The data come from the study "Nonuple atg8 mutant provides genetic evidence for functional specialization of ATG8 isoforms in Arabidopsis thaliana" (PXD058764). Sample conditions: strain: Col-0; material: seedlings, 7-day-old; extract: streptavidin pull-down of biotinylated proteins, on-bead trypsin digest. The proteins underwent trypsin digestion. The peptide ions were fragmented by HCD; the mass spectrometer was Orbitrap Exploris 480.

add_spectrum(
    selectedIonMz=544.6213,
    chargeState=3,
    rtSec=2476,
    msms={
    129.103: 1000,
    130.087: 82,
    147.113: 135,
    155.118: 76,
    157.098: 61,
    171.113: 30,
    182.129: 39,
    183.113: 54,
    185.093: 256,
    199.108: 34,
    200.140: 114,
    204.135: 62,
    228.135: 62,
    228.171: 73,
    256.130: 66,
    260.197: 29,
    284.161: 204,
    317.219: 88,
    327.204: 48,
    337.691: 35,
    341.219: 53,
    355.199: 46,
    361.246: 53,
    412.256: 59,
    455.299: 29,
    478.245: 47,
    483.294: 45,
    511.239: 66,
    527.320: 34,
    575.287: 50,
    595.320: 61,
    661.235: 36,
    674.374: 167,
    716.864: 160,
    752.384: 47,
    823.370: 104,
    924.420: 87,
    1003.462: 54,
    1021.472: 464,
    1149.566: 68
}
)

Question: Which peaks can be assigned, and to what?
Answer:
mz,ion
129.103,y1-H2O
130.087,y1-NH3
147.113,y1
157.098,b3^2
171.113,int AV
182.129,b2-H2O
183.113,b2-NH3
185.093,int AP[Oxidation]
199.108,int PT
200.140,b2
228.171,int VK
256.130,int AP[Oxidation]A
260.197,y2
284.161,int P[Oxidation]AV
327.204,int KPT
337.691,y6^2
355.199,int AP[Oxidation]AV
361.246,y3
412.256,int P[Oxidation]AVK
455.299,a5
478.245,y13^3
483.294,b5
511.239,y9^2
575.287,y10^2
661.235,int PTC[Methylthio]PTD
674.374,y6
716.864,y13^2
752.384,y14^2
823.370,y7
924.420,y8
1003.462,y9-H2O
1021.472,y9
1149.566,y10

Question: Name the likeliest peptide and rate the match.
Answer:
- KAP[Oxidation]AVKPTC[Methylthio]PTDTLK, probability 85%